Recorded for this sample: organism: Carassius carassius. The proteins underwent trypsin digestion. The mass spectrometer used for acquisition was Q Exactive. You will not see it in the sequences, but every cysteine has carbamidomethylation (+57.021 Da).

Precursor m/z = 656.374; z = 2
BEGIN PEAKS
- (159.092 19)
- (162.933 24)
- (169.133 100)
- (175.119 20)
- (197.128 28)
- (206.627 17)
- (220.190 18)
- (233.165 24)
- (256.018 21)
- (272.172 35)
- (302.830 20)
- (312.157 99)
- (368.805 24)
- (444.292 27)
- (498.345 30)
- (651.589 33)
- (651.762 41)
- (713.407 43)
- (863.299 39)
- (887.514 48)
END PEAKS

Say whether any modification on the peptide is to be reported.
No.

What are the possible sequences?
  PVDLFQNLLPR, probability 99%

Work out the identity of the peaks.
y1+ = 175.119 | y2+ = 272.172 | y4+ = 498.345 | y7+ = 887.514 | b2+ = 197.128 | b3+ = 312.157 | a2+ = 169.133

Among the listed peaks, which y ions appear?
y1, y2, y4 and y7.